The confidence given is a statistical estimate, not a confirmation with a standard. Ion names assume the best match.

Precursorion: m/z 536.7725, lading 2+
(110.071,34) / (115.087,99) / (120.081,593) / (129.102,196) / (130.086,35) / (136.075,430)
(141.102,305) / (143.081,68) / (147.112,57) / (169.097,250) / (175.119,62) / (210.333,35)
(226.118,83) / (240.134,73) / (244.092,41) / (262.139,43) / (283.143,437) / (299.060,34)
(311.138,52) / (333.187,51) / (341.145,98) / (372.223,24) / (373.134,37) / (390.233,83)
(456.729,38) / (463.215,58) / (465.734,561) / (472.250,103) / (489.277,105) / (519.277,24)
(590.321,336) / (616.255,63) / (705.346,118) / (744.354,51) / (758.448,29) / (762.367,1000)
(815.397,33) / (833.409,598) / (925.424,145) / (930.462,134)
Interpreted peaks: 175.119 y1, 489.277 y5, 590.321 y6, 705.346 y7, 226.118 b2, 472.250 y5-NH3
ID: QPAADTGGVTR, 0.90
Mods: none
Chemical formula: C43H73N15O17
Mass error: -0.4 ppm
Matched intensity: 12%
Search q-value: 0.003
Protein match: Uncharacterized protein LOC116297442 (LOC116297442, A0A6P8IA12)
Neutral mass: 1071.530 Da

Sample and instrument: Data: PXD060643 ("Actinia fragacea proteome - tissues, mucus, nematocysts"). The sample was sourced from Actinia fragacea. Experimental condition: material: nematocysts; extract: SDT buffer protein extract, trypsin digest. The protease used was trypsin. MS instrument: Q Exactive HF.